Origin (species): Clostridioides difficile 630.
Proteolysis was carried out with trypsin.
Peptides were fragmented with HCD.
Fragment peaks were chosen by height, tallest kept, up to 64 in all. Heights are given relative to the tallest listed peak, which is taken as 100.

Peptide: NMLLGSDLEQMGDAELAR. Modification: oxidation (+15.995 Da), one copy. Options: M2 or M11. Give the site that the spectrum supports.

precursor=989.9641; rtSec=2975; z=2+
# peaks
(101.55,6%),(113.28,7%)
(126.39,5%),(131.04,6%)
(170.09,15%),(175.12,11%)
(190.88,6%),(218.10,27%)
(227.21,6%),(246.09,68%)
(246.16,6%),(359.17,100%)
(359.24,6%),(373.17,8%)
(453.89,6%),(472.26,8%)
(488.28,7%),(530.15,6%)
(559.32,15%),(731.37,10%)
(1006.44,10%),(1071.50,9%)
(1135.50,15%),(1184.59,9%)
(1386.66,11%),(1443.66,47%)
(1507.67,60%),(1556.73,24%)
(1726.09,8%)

The assignment to M11 agrees with b2 at 246.09, b3 at 359.17 and y14 at 1507.67, while the assignment to M2 does not. The answer is M11, corresponding to NMLLGSDLEQM(ox)GDAELAR.

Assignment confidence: 0.99
Annotation:
175.12,y1
246.16,y2
359.24,y3
488.28,y4
559.32,y5
731.37,y7
1135.50,y10
1507.67,y14
246.09,b2
359.17,b3
472.26,b4
1071.50,y10-CH4SO
1184.59,y11-CH4SO
1443.66,y14-CH4SO
218.10,a2
373.17,internal LGSD